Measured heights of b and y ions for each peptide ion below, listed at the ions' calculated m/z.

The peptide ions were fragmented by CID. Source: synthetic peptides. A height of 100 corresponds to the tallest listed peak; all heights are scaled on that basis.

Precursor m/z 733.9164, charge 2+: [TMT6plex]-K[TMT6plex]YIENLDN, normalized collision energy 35
361.17	1	y3
496.81	9	b4++
553.83	19	b5++
587.43	3	b1
610.38	14	b6++
667.89	100	b7++
717.34	2	y6
750.49	1	b2
863.58	3	b3
992.62	2	b4
1106.66	1	b5

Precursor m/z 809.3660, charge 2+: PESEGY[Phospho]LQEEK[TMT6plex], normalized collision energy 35
314.13	4	b3
376.28	15	y1
443.18	5	b4
500.20	1	b5
505.32	22	y2
559.77	2	y6++
588.28	2	y7++
634.36	23	y3
652.80	1	y8++
696.32	10	y9++
743.23	14	b6
760.84	100	y10++
762.42	26	y4
856.31	7	b7
875.50	29	y5
984.37	7	b8
1113.41	8	b9
1118.53	7	y6
1175.55	23	y7
1242.46	7	b10
1391.63	5	y9

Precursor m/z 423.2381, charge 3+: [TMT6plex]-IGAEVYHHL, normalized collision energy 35
132.10	2	y1
136.08	6	imm. Y
203.61	1	y3++
269.16	17	y2
285.15	23	y4++
334.68	35	y5++
343.25	2	b1
399.20	5	y6++
400.28	9	b2
406.22	25	y3
434.72	1	y7++
471.31	37	b3
500.28	5	b7++
569.28	100	y4
600.36	84	b4
668.35	22	y5
699.42	20	b5
862.49	2	b6
999.55	2	b7

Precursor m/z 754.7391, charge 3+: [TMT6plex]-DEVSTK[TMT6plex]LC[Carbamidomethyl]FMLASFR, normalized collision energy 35
322.19	3	y2
345.20	31	b1
409.22	6	y3
474.24	42	b2
480.26	11	y4
559.83	58	b6++
572.79	3	y9++
573.31	22	b3
593.34	17	y5
616.37	42	b7++
660.34	17	b4
696.38	36	b8++
724.38	44	y6
761.39	6	b5
769.92	61	b9++
801.94	22	y11++
835.44	100	b10++
845.45	56	y12++
871.45	28	y7
891.98	83	b11++
894.99	67	y13++
927.50	69	b12++
959.51	86	y14++
971.01	19	b13++
1031.48	44	y8
1044.55	50	b14++
1144.56	19	y9
1231.73	3	b7

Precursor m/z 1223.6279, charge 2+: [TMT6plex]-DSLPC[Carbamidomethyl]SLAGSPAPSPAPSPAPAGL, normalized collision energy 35
345.20	1	b1
357.21	7	y4
432.23	3	b2
525.30	16	y6
545.31	16	b3
612.34	1	y7
709.39	55	y8
780.43	2	y9
802.40	5	b5
877.48	49	y10
889.43	4	b6
964.51	6	y11
1002.51	22	b7
1061.56	100	y12
1073.55	41	b8
1130.57	22	b9
1132.60	9	y13
1229.65	26	y14
1314.66	3	b11
1316.68	11	y15
1373.71	24	y16
1385.69	84	b12
1444.74	15	y17
1557.83	1	y18
1569.78	39	b14
1644.86	3	y19
1737.87	51	b16
1901.94	10	y21
1921.95	11	b18

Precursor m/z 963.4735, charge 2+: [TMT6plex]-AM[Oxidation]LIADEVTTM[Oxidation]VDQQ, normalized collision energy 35
301.21	1	b1
390.16	8	y3
448.24	2	b2
489.23	8	y4
561.33	4	b3
636.27	26	y5
674.41	27	b4
737.31	24	y6
745.45	15	b5
838.36	55	y7
860.47	10	b6
937.43	13	y8
989.52	19	b7
1066.47	4	y9
1088.59	100	b8
1181.50	9	y10
1189.63	43	b9
1252.54	15	y11
1290.68	34	b10
1365.62	3	y12
1437.72	28	b11
1536.79	28	b12
1651.81	9	b13
1779.87	2	b14

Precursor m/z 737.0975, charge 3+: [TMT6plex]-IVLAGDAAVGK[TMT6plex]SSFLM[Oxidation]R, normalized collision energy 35
343.25	14	b1
442.32	14	b2
555.41	14	b3
706.40	100	y11++
727.46	29	b11++
798.49	71	b6
884.48	14	y15++
934.02	43	y16++

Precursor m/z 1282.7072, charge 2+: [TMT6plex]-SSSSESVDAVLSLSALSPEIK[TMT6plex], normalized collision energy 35
376.28	13	y1
404.23	1	b2
489.36	21	y2
491.27	2	b3
578.30	4	b4
618.40	4	y3
707.34	19	b5
715.46	90	y4
794.37	14	b6
802.49	73	y5
886.02	1	y15++
893.44	21	b7
915.57	24	y6
986.61	28	y7
1008.47	100	b8
1073.64	56	y8
1079.51	38	b9
1178.57	76	b10
1186.72	27	y9
1291.66	25	b11
1378.69	18	b12
1386.84	54	y11
1485.91	13	y12
1491.77	14	b13
1556.95	59	y13
1578.81	18	b14
1649.84	17	b15
1671.97	20	y14
1762.93	56	b16
1771.04	3	y15
1849.96	45	b17
1858.07	12	y16
1987.12	1	y17

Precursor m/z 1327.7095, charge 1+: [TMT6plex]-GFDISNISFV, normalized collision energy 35
434.26	5	b2
549.29	64	b3
662.37	25	b4
749.40	19	b5
863.45	93	b6
976.53	100	b7
1063.56	42	b8
1210.63	41	b9